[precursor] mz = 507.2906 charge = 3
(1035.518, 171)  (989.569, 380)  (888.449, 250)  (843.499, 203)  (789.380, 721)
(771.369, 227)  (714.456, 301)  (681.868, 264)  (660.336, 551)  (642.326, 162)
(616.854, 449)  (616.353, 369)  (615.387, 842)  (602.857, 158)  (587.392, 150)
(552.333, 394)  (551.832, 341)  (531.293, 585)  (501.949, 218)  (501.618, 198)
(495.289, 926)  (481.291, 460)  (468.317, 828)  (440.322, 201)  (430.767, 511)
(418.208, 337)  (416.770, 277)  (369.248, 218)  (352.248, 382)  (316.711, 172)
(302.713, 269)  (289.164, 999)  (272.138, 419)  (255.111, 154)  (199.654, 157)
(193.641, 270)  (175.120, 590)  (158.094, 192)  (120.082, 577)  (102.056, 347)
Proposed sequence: [TMT6plex]-RVFVEELENR - confident, 99%
Molecular formula: C64[13C]4H111N18[15N]O20
Monoisotopic mass: 1518.8357 Da
Protein: CRISPR-associated endonuclease Cas1 (cas1, Q24TT9)
Position in protein: 278-287
Measured neutral mass: 1518.850 Da
Residues whose order the peaks leave open: none
Interpreted peaks:
(1035.518, 171)[y8]  (989.569, 380)[b6]  (888.449, 250)[y7]  (843.499, 203)[b5-NH3]  (789.380, 721)[y6]
(771.369, 227)[y6-H2O]  (714.456, 301)[b4-NH3]  (681.868, 264)[?]  (660.336, 551)[y5]  (642.326, 162)[y5-H2O]
(616.854, 449)[b8++ 13C]  (616.353, 369)[b8++]  (615.387, 842)[b3-NH3]  (602.857, 158)[?]  (587.392, 150)[?]
(552.333, 394)[b7++ 13C]  (551.832, 341)[b7++]  (531.293, 585)[y4]  (501.949, 218)[parent-NH3+++ 13C]  (501.618, 198)[parent-NH3+++]
(495.289, 926)[b6++]  (481.291, 460)[?]  (468.317, 828)[b2-NH3]  (440.322, 201)[?]  (430.767, 511)[b5++]
(418.208, 337)[y3]  (416.770, 277)[?]  (369.248, 218)[?]  (352.248, 382)[?]  (316.711, 172)[b3++]
(302.713, 269)[?]  (289.164, 999)[y2]  (272.138, 419)[y2-NH3]  (255.111, 154)[?]  (199.654, 157)[?]
(193.641, 270)[b1++]  (175.120, 590)[y1]  (158.094, 192)[y1-NH3]  (120.082, 577)[imm F]  (102.056, 347)[imm E]

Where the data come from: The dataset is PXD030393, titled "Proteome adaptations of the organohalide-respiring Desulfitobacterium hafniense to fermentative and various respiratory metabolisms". The origin of the sample is Desulfitobacterium hafniense DCB-2. The sample: strain: DCB-2; material: cells; extract: OFF-Gel peptide fraction; fraction: 03. Proteolytic enzyme: trypsin. Fragmentation: HCD; instrument: Orbitrap Fusion Lumos.